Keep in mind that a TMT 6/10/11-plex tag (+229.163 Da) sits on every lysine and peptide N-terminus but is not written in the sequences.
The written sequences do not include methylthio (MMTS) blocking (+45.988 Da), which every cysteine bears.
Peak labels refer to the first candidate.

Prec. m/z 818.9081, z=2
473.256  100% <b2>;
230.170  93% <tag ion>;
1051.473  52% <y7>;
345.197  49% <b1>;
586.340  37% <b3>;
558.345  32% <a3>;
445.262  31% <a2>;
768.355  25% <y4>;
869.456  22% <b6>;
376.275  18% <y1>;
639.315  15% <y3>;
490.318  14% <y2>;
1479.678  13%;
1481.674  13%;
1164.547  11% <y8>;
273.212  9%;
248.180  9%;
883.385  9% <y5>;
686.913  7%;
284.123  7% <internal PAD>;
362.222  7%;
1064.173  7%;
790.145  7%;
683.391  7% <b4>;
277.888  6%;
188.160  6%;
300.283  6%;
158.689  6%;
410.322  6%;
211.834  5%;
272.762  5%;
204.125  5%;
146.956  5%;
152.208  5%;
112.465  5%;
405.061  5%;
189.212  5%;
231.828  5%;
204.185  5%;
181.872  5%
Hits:
* DQLPADECNK: 0.99
Molecular formula: C62[13C]8H115N15[15N]2O23S2
Theoretical neutral mass: 1635.8002 Da
Mass error: +0.9 ppm
Intensity explained: 77%
Bond coverage: 9 of 9
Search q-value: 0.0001
Protein: Stress-70 protein, mitochondrial (HSPA9, G1SRF7)
Residues: 601-610
Taxon: Oryctolagus cuniculus
Measured neutral mass: 1635.802 Da
Order taken from the database: none

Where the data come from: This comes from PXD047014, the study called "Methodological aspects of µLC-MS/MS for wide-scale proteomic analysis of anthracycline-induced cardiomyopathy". The specimen is from Oryctolagus cuniculus. The study tests whether microflow LC-MS/MS can replace nanoflow LC-MS/MS for deep TMT-based proteomics, applied to rabbit left ventricular myocardium from severe daunorubicin-induced cardiomyopathy. Three daunorubicin-treated and three saline control rabbits were TMT-labelled, pooled, and analysed after 1D or 2D (high-pH fractionation) separation. Conditions of this sample: strain: New Zealand White; material: left ventricular myocardium; tmt channels: daunorubicin-treated and saline control, 3 animals each. Digested with trypsin. The measurements used Q Exactive as the mass spectrometer and HCD for fragmentation.